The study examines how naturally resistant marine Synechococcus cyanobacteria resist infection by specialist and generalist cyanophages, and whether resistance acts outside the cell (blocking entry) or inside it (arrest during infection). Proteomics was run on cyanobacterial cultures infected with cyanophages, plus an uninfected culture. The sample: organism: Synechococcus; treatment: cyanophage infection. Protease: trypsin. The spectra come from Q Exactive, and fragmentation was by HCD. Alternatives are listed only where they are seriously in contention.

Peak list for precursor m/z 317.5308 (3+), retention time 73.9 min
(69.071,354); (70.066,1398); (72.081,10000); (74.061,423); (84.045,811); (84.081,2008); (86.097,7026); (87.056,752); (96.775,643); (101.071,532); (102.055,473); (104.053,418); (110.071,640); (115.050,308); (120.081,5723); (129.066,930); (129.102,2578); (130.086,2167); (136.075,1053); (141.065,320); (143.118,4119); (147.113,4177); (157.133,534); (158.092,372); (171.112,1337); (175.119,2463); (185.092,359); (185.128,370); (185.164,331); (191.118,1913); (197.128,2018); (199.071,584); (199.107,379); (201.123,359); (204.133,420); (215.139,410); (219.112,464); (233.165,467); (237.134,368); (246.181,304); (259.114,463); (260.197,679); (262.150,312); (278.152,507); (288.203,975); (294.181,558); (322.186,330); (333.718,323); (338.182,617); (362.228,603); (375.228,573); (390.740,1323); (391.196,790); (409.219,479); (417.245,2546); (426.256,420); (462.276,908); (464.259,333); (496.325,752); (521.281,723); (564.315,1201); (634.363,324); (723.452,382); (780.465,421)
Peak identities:
mz,ion
147.113,y_1 +K
74.061,y_1²⁺
260.197,y_2 +L
496.325,y_4 +HV
333.718,y_6²⁺ +GI
723.452,y_7 +G
362.228,y_7²⁺
780.465,y_8 +G
390.740,y_8²⁺
426.256,y_9²⁺ +A
171.112,b_2 +VA
129.102,y_1-H2O
130.086,y_1-NH3
143.118,a_2
87.056,int. GG-CO
101.071,int. AG-CO
115.050,int. GG
129.066,int. AG
237.134,int. HV
72.081,imm V
84.081,imm K-NH3
86.097,imm L/I
110.071,imm H
Candidate: VAGGGIHVLK
Probability correct: 99%
PTMs: none | Elemental formula: C43H75N13O11 | Theoretical neutral mass: 949.5709 Da | Error: -0.3 ppm | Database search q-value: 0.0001 | Precursor neutral mass: 949.571 Da | Residues whose order the peaks leave open: G5-I6, H7-V8